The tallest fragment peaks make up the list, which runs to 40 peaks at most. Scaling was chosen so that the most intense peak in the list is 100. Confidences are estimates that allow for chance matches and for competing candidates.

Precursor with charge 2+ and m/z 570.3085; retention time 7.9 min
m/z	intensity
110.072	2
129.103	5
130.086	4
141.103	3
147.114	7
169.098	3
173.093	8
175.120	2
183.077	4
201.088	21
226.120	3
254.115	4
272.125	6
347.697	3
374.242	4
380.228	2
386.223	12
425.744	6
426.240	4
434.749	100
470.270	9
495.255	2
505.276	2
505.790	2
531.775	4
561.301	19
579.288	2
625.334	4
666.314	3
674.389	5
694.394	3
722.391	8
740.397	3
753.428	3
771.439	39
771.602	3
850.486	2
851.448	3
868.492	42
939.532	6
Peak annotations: 129.10 (y(1)-18), 130.09 (y(1)-17), 141.10 (int AP-28), 147.11 (y(1)), 169.10 (int AP), 173.09 (a(2)), 183.08 (b(2)-18), 201.09 (b(2)), 254.12 (b(3)-18), 272.13 (b(3)), 374.24 (y(3)), 386.22 (y(7)^2), 425.74 (y(8)-18^2), 426.24 (y(8)-17^2), 434.75 (y(8)^2), 470.27 (y(9)^2), 495.26 (int PPGKD), 505.79 (y(10)^2), 561.30 (precursor-18^2), 625.33 (int PGKDNI), 674.39 (y(6)), 753.43 (y(7)-18), 771.44 (y(7)), 850.49 (y(8)-18), 868.49 (y(8)), 939.53 (y(9))
Match: EAAPPGKDNIK
P(correct): 99%
Formula: C49H82N14O17
Precursor error: +3.7 ppm
Bonds covered: 7 of 10
From protein: Chemotaxis protein CheA (SAMN02745219_02756, A0A1M6K131)
Precursor neutral mass: 1138.602 Da

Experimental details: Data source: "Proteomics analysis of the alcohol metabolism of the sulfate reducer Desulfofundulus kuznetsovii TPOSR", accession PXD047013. Organism: Desulfofundulus sp. TPOSR. Recorded for this sample: strain: TPOSR (DSM 110707); genome: GCF_011393055.1; material: cells; treatment: lactate (20 mM) as electron donor; time: mid-exponential phase. Digestion was done with trypsin. Mass spectrometer Orbitrap Exploris 480, fragmentation HCD.